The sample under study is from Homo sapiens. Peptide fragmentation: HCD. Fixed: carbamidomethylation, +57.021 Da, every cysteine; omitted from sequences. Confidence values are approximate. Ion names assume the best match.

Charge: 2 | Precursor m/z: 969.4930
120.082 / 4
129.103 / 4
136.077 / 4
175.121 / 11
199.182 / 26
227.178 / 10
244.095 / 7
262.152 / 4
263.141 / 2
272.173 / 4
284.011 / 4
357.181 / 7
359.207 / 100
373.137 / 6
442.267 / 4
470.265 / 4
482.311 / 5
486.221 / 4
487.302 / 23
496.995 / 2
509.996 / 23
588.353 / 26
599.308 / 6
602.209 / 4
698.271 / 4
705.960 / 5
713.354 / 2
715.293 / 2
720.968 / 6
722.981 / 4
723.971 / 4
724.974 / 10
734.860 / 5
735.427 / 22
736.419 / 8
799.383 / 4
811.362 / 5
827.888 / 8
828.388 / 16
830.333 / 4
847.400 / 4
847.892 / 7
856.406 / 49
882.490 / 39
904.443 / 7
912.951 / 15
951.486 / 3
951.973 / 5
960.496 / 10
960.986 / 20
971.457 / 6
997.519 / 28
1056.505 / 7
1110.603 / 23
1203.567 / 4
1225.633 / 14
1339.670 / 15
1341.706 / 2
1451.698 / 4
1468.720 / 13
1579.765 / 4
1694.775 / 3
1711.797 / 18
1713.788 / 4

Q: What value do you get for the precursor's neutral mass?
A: The expression (m/z − 1.00728) × 2 evaluates to 1936.971 Da.

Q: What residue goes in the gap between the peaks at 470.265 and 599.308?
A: The spacing comes out at 129.043. That corresponds to glutamate (E), residue mass 129.043.

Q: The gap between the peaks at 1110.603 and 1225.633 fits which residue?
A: The residue matching the gap of 115.030 is aspartate (D), residue mass 115.027.

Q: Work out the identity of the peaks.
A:
175.121 → y1
262.152 → y2
359.207 → y3
487.302 → y4
588.353 → y5
735.427 → y6
882.490 → y7
997.519 → y8
1110.603 → y9
1225.633 → y10
1339.670 → y11
1468.720 → y12
734.860 → y12++
799.383 → y13++
827.888 → y14++
1711.797 → y15
856.406 → y15++
912.951 → y16++
227.178 → b2
470.265 → b5
599.308 → b6
713.354 → b7
828.388 → b8
1203.567 → b11
1579.765 → b14
1451.698 → y12-NH3
1694.775 → y15-NH3
847.400 → y15-H2O++
847.892 → y15-NH3++
904.443 → y16-NH3++
199.182 → a2
442.267 → a5
960.496 → prec-H2O++
960.986 → prec-NH3++
244.095 → int. EN
357.181 → int. LGGE
373.137 → int. EEN
120.082 → F immonium

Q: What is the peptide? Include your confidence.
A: LLGGEENDLDFFTKPSR (confidence 99%)

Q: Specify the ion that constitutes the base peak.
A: The identity of the m/z 359.207 peak is y3: the last 3 residues (PSR), charge 1+.

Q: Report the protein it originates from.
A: Kelch repeat and BTB domain-containing protein 4 (KBTBD4, Q9NVX7), residues 398 to 414.

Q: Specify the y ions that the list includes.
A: y1, y2, y3, y4, y5, y6, y7, y8, y9, y10, y11, y12, y13, y14, y15 and y16.